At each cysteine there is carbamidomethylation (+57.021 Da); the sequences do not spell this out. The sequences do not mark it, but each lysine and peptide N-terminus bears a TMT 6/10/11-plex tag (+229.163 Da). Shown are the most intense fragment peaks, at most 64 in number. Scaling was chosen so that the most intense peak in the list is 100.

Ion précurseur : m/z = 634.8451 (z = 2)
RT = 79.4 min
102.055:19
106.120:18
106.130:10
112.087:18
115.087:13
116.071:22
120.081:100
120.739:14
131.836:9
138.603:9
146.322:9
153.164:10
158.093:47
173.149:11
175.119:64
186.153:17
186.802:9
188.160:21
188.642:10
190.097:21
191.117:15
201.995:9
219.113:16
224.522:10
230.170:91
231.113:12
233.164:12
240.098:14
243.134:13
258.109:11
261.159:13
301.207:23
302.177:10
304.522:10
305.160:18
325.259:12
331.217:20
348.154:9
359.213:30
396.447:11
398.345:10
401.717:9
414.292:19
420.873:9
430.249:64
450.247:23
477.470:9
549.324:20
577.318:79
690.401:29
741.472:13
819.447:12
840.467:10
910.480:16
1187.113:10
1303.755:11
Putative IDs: {"EAFLEQFR": "confident"}
Modified residues: only the fixed ones
Formula: C56[13C]4H90N13[15N]O16
Mass error: -0.6 ppm
Source protein: Tubulin gamma-1 chain (TUBG1, P23258)
Position in protein: 402-409
Protein's organism: Homo sapiens
Observed mass: 1267.676 Da
Residues whose order the peaks leave open: Q6-F7
Explained peaks:
102.055:19 (imm E)
106.120:18 (?)
106.130:10 (?)
112.087:18 (imm R-17)
115.087:13 (?)
116.071:22 (?)
120.081:100 (imm F)
120.739:14 (?)
131.836:9 (?)
138.603:9 (?)
146.322:9 (?)
153.164:10 (?)
158.093:47 (y1-17)
173.149:11 (?)
175.119:64 (y1)
186.153:17 (?)
186.802:9 (?)
188.160:21 (?)
188.642:10 (?)
190.097:21 (?)
191.117:15 (int. AF-28)
201.995:9 (?)
219.113:16 (int. AF)
224.522:10 (?)
230.170:91 (cleaved tag)
231.113:12 (?)
233.164:12 (int. FL-28)
240.098:14 (int. EQ-18)
243.134:13 (int. LE)
258.109:11 (int. EQ)
261.159:13 (int. FL)
301.207:23 (?)
302.177:10 (?)
304.522:10 (?)
305.160:18 (y2-17)
325.259:12 (?)
331.217:20 (a1)
348.154:9 (?)
359.213:30 (b1)
396.447:11 (?)
398.345:10 (?)
401.717:9 (?)
414.292:19 (?)
420.873:9 (?)
430.249:64 (b2)
450.247:23 (y3)
477.470:9 (?)
549.324:20 (a3)
577.318:79 (b3)
690.401:29 (b4)
741.472:13 (?)
819.447:12 (b5)
840.467:10 (?)
910.480:16 (y7)
1187.113:10 (?)
1303.755:11 (?)

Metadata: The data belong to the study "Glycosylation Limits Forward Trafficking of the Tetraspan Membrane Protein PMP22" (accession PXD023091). The sample material stems from Homo sapiens. Peptides were produced with trypsin as the protease. For these spectra the fragmentation method was HCD.